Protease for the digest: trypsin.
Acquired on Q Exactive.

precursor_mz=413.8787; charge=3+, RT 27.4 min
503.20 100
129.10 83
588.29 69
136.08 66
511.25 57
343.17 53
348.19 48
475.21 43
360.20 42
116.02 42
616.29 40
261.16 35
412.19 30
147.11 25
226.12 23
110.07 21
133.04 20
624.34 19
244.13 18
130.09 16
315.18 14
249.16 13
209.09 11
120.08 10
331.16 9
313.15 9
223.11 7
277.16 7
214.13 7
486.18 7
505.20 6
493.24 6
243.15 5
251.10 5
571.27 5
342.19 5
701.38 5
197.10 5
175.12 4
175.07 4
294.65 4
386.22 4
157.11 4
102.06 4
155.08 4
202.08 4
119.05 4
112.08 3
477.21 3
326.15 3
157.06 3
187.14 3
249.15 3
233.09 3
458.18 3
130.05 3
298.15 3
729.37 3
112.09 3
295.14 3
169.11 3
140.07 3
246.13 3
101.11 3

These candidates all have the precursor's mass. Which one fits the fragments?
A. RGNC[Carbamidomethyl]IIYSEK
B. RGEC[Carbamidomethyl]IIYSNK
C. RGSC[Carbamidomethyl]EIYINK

Candidate B.

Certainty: 99%
Labelled peaks: immonium K (101.11), immonium E (102.06), immonium R-NH3 (112.09), y1-H2O (129.10), y1-NH3 (130.09), immonium C(cam) (133.04), immonium Y (136.08), y1 (147.11), b2-NH3 (197.10), int(SN) (202.08), b2 (214.13), int(YS-CO) (223.11), int(YS-H2O) (233.09), y2-H2O (243.15), y2-NH3 (244.13), int(IY-CO) (249.16), int(YS) (251.10), y2 (261.16), int(IY) (277.16), a3 (315.18), b3-NH3 (326.15), y3-NH3 (331.16), b3 (343.17), y3 (348.19), a4 (475.21), b4-NH3 (486.18), y4-H2O (493.24), b4 (503.20), y4 (511.25), a5 (588.29), b5 (616.29), y5 (624.34), a6 (701.38), b6 (729.37)